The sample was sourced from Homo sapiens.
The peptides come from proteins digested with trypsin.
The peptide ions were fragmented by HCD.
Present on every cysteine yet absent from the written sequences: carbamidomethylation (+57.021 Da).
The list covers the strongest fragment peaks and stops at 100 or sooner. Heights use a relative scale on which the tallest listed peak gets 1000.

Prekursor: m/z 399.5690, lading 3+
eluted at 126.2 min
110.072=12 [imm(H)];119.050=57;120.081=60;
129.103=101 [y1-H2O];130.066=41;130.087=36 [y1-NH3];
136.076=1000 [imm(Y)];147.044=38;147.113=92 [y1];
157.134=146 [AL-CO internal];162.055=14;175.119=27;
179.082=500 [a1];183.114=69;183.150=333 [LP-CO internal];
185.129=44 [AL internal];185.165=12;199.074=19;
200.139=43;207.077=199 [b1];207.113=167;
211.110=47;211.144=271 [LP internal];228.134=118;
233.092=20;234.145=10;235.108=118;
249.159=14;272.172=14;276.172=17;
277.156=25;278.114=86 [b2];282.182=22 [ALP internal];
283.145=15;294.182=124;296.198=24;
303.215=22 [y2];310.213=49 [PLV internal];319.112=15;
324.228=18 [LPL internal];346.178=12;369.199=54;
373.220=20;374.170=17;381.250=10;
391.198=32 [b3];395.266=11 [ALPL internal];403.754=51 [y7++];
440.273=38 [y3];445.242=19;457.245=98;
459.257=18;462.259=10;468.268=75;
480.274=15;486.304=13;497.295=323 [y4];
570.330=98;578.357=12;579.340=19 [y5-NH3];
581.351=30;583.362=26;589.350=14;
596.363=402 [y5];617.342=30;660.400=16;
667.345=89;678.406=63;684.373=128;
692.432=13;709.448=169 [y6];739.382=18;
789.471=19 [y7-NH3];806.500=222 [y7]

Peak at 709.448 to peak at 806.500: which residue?
The gap amounts to 97.052; the matching residue is proline (P) at residue mass 97.053.

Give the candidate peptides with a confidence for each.
[Carbamyl]-YALPLVGHRK
Confidence: firm